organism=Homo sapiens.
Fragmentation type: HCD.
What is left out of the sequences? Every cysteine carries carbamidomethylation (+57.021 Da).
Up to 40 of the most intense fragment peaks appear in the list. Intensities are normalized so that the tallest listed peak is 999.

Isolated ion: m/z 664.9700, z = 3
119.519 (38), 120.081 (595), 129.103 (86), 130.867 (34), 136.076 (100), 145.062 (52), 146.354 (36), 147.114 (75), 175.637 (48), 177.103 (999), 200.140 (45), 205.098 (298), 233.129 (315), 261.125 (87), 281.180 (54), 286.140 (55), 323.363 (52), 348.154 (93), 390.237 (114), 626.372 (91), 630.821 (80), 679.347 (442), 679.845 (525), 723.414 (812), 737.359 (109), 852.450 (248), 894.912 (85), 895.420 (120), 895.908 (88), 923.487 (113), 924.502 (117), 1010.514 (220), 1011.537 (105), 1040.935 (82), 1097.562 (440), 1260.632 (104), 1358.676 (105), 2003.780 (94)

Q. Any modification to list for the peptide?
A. No modification to report.

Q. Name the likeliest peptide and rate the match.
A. GFGSGDDPYSSAEPHVSGVK
How sure: 0.99

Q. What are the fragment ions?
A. 147.114 y1; 390.237 y4; 626.372 y6; 723.414 y7; 852.450 y8; 923.487 y9; 1010.514 y10; 1097.562 y11; 1260.632 y12; 630.821 y12++; 679.347 y13++; 894.912 y18++; 205.098 b2; 129.103 y1-H2O; 177.103 a2; 145.062 internal-GS; 233.129 internal-PY-CO; 261.125 internal-PY; 120.081 immonium F; 136.076 immonium Y; 679.845 y13++ M+1; 895.420 y18++ M+1

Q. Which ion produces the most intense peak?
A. m/z 177.103 corresponds to a2, i.e. the first 2 residues (GF), charge 1+, minus CO.

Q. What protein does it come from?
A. Transcription intermediary factor 1-beta (TRIM28, Q13263), residues 450 to 469.

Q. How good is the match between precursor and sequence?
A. The calculated m/z equals 664.9693; accordingly, the error equals +1.0 ppm.

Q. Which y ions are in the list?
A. y1, y4, y6, y7, y8, y9, y10, y11, y12, y13 and y18.